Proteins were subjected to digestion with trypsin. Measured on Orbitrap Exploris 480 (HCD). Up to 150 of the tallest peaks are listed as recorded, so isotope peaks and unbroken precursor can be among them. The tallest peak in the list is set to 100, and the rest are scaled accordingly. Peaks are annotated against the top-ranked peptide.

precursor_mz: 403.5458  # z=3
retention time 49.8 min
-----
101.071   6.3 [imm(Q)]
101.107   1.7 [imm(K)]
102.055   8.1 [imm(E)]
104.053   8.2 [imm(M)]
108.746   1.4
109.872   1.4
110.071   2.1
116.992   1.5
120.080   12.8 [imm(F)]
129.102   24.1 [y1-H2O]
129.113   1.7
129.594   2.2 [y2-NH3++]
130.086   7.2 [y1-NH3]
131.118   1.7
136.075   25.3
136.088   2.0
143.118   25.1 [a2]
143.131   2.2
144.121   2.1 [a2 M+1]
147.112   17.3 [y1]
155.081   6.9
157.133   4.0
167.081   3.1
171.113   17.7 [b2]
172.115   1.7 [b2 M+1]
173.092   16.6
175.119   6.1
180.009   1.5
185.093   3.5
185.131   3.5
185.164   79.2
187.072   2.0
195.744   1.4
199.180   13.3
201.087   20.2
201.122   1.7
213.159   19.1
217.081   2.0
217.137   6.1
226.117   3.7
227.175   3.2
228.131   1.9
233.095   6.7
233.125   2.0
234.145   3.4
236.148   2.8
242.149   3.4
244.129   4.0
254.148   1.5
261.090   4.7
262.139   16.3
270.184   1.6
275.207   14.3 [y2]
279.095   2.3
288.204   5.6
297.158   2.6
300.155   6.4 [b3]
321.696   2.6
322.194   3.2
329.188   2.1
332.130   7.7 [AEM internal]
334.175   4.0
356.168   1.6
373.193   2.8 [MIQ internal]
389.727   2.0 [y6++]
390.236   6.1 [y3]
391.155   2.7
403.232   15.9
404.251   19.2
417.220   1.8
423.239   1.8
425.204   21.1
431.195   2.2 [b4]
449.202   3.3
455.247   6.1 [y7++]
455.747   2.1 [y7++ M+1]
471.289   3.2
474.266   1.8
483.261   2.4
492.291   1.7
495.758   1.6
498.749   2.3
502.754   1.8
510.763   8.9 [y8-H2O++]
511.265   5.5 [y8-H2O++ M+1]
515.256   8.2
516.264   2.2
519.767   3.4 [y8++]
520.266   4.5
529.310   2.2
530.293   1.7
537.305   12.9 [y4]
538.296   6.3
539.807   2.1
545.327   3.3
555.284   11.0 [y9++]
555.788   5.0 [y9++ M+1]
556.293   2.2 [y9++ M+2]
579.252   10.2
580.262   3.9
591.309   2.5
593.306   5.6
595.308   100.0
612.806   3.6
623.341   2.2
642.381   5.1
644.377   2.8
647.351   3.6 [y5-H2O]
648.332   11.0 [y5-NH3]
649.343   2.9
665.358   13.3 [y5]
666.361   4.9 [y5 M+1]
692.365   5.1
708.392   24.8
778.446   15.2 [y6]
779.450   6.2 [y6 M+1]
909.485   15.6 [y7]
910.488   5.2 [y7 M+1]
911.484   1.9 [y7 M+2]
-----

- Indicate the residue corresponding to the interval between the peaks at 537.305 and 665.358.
  That is a gap of 128.053, so it matches glutamine (Q) (residue mass 128.059).

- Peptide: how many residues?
  Number of residues: 10.

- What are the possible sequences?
  #1 VAEMIQFDKK - highly likely